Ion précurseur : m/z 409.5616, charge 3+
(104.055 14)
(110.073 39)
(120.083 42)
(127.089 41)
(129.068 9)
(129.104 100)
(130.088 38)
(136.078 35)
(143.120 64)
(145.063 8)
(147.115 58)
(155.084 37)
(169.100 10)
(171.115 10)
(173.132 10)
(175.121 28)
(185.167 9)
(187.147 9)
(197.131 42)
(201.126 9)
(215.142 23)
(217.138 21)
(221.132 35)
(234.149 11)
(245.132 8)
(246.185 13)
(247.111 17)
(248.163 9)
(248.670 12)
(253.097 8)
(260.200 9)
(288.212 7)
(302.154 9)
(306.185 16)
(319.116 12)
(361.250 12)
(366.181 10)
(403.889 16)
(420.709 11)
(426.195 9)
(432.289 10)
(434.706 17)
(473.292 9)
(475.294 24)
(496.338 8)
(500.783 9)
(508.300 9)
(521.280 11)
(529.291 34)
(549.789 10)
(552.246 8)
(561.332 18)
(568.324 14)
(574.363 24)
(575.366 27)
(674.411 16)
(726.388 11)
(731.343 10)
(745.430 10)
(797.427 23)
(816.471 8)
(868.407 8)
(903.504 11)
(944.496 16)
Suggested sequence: KGPFADDHLVK
Est. probability: 0.99
Formula: C56H87N15O16; Calculated monoisotopic mass: 1225.6455 Da; Mass error: +14.2 ppm; Explained intensity: 39%; Backbone bonds with an ion: 10 of 10; From protein: Small ribosomal subunit protein uS19 (rpsS, A0A1D2LH67); Position in protein: 7-17; Protein's organism: Brochothrix thermosphacta; Residues whose order the peaks leave open: none
Peak identities: y1 = 147.115; y2 = 246.185; y4++ = 248.670; y5++ = 306.185; y6 = 726.388; y7 = 797.427; y8 = 944.496; y9++ = 521.280; y10++ = 549.789; b7 = 731.343; b7++ = 366.181; b8 = 868.407; b8++ = 434.706; y1-H2O = 129.104; y1-NH3 = 130.088; b2-NH3 = 169.100; b8-NH3++ = 426.195; parent-NH3+++ = 403.889; int(GPF) = 302.154; imm H = 110.073; imm F = 120.083

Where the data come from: Recorded for this sample: material: bacterial cells; medium: meat simulation medium; time: exponential growth phase. Digestion protease: trypsin. Spectra from Q Exactive HF-X, fragmentation method HCD.